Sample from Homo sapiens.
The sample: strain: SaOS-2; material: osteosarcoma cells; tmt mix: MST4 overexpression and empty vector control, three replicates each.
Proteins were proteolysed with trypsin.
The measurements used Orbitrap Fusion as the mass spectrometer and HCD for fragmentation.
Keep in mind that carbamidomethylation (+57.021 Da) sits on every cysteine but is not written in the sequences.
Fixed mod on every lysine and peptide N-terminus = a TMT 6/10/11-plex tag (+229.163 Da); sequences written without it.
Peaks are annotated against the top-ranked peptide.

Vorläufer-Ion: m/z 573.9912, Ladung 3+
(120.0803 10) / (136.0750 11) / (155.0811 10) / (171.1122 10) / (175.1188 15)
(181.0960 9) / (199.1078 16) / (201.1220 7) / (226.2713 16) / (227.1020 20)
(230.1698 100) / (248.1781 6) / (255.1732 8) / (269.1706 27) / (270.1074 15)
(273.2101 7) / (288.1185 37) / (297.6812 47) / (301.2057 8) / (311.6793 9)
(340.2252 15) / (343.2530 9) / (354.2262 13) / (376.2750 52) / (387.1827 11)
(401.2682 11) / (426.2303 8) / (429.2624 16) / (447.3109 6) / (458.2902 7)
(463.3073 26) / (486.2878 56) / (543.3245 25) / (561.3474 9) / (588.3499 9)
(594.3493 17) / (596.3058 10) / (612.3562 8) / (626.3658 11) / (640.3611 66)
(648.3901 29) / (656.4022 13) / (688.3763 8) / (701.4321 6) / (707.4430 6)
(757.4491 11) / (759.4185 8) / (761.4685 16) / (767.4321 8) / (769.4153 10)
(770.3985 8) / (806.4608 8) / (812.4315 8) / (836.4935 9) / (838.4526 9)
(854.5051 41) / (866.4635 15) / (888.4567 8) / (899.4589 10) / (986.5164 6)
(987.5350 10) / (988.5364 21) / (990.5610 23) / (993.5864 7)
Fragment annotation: 175.1188 is y1+ +R | 543.3245 is y5+ | 656.4022 is y6+ +L | 757.4491 is y7+ +T | 854.5051 is y8+ +P | 301.2057 is b1+ +A | 429.2624 is b2+ +Q | 486.2878 is b3+ +G | 640.3611 is b5+ +PG | 866.4635 is b7+ +PE | 836.4935 is y8-H2O+ | 273.2101 is a1+ | 401.2682 is a2+ | 458.2902 is a3+ | 230.1698 is whole tag
Plausible peptides:
1. AQGPGPEPTLGPLTR [almost certain, 99%]
Formula: C73[13C]4H127N20[15N]O23
Intensity explained: 37%
Bonds covered: 9 of 14
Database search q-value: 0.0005
Species: Homo sapiens
Neutral mass: 1718.952 Da
Residues the ladder does not order: P4-G5, P6-E7, G11-T14